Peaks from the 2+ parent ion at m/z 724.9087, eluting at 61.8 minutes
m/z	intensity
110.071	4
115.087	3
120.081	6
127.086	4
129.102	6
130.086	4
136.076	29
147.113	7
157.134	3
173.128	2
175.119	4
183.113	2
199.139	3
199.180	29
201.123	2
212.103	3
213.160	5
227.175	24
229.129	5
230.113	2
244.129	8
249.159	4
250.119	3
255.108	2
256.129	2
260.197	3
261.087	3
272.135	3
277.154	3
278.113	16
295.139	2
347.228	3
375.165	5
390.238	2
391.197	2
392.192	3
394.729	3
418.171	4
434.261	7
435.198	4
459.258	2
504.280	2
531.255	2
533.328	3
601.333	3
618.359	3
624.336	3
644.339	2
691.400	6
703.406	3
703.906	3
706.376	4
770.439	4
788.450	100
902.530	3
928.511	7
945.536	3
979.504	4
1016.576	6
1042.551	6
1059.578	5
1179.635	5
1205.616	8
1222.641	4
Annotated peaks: 147.113 y1 | 260.197 y2 | 347.228 y3 | 434.261 y4 | 533.328 y5 | 691.400 y7 | 788.450 y8 | 394.729 y8^2+ | 945.536 y9 | 1059.578 y10 | 1222.641 y11 | 227.175 b2 | 390.238 b3 | 504.280 b4 | 129.102 y1-H2O | 130.086 y1-NH3 | 770.439 y8-H2O | 928.511 y9-NH3 | 1042.551 y10-NH3 | 1205.616 y11-NH3 | 644.339 b5-NH3 | 199.180 a2 | 173.128 TV-CO internal | 183.113 TV-H2O internal | 201.123 TV internal | 249.159 LY-CO internal | 250.119 YN-CO internal | 256.129 PGT internal | 272.135 NR[+0.9840] internal | 277.154 LY internal | 278.113 YN internal | 391.197 LYN internal | 435.198 YNR[+0.9840] internal | 136.076 immonium Y
Possible peptides:
#1 LLYNR[+0.9840]PGTVSSLK, probability 0.99
Theoretical neutral mass: 1447.8035 Da
Precursor error: -0.4 ppm
Source protein: Protein DEK (DEK, P35659)
Protein positions: 112-124
Precursor neutral mass: 1447.803 Da

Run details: The sample material stems from Homo sapiens. Sample conditions: material: saliva; clinical group: healthy; fraction: 7. The protein sample was treated with trypsin for digestion. Ions fragmented via HCD.